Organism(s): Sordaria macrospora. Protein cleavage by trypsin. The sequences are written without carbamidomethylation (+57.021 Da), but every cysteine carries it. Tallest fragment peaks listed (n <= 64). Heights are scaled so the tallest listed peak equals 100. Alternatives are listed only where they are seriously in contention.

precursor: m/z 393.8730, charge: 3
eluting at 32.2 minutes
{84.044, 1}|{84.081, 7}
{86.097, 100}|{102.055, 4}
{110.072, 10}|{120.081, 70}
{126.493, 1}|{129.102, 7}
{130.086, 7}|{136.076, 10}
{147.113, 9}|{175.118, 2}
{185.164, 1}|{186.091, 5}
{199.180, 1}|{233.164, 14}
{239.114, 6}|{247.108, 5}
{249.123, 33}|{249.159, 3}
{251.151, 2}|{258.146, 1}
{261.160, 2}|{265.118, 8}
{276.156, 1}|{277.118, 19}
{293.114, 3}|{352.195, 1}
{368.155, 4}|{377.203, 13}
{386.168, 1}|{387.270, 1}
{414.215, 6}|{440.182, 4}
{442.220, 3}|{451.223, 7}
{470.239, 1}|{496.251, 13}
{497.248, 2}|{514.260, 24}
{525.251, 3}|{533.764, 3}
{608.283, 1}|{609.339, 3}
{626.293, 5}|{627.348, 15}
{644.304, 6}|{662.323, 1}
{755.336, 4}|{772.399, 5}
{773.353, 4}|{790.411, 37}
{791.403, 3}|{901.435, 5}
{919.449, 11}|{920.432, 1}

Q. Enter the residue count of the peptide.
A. Its length is 9 residues.

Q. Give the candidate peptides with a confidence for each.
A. IFEYLHTEK [near certain, 99%]

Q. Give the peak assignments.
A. 84.044 (imm(E-H2O)) | 84.081 (imm(K-NH3)) | 86.097 (imm(L/I)) | 102.055 (imm(E)) | 110.072 (imm(H)) | 120.081 (imm(F)) | 129.102 (y1-H2O+) | 130.086 (y1-NH3+) | 136.076 (imm(Y)) | 147.113 (y1+) | 233.164 (a2+) | 239.114 (HT internal) | 249.123 (y4-NH3++) | 251.151 (LH internal) | 258.146 (y2-H2O+) | 261.160 (b2+) | 265.118 (EY-CO internal) | 276.156 (y2+) | 277.118 (FE internal) | 293.114 (EY internal) | 352.195 (LHT internal) | 368.155 (HTE internal) | 377.203 (y3+) | 414.215 (YLH internal) | 440.182 (FEY internal) | 451.223 (y7-H2O++) | 496.251 (y4-H2O+) | 514.260 (y4+) | 525.251 (y8-NH3++) | 533.764 (y8++) | 609.339 (y5-H2O+) | 627.348 (y5+) | 772.399 (y6-H2O+) | 790.411 (y6+) | 901.435 (y7-H2O+) | 919.449 (y7+)

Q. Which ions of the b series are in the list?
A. b2.

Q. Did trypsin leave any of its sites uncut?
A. Zero missed sites.